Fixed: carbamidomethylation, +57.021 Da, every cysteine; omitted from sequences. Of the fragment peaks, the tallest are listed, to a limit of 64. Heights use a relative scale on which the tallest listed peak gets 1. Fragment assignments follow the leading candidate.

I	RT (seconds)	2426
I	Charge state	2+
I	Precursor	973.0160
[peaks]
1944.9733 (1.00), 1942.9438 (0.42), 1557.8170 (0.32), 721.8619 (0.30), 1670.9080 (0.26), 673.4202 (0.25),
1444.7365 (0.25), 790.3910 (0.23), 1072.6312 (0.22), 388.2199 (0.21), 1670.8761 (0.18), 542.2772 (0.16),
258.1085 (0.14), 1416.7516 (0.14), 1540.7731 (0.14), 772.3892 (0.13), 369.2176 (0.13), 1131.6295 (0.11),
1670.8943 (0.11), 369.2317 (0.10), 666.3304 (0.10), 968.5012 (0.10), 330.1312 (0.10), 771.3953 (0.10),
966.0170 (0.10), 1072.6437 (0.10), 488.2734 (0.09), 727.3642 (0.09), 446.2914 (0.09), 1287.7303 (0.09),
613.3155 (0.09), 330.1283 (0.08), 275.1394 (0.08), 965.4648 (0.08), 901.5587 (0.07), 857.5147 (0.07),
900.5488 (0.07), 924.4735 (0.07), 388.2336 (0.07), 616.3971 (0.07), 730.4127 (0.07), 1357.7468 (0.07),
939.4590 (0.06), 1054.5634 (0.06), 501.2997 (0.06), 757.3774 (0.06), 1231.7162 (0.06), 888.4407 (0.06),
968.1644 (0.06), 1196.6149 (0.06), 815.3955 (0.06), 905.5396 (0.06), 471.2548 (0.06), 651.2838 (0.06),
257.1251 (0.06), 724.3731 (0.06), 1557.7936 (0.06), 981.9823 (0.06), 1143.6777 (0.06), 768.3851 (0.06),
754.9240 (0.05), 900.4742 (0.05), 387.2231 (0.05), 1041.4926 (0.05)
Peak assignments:
  275.1394 y2+
  388.2199 y3+
  501.2997 y4+
  905.5396 y7+
  1131.6295 y9+
  330.1283 b3+
  542.2772 b5+
  613.3155 b6+
  666.3304 b12++
  1444.7365 b13+
  1557.8170 b14+
  1670.8943 b15+
  257.1251 y2-H2O+
  258.1085 y2-NH3+
  1540.7731 b14-NH3+
Proposed peptides: {"AEEIVASNPEKYLLLQQ": "secure, 99%"}
Error: -1.5 ppm
Bond coverage: 9 of 16
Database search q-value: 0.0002
Protein: Cysteine synthase A (cysK, P0ABK6)
Residues: 127-143
Measured neutral mass: 1944.017 Da
Peptide ends: one end was not made by the enzyme
Stretches of unproven order: A1-E3, I4-V5, S7-N8, P9-E10, K11-Y12

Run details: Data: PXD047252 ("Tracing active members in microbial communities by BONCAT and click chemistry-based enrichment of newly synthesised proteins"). Organisms in this study: Saccharomyces cerevisiae and Escherichia coli str. K-12 substr. W3110. Sample details: extract: newly synthesised protein eluate (amino acid-blocked streptavidin beads). Digestion enzyme: trypsin. Acquisition instrument: Bruker Daltonics timsTOF series.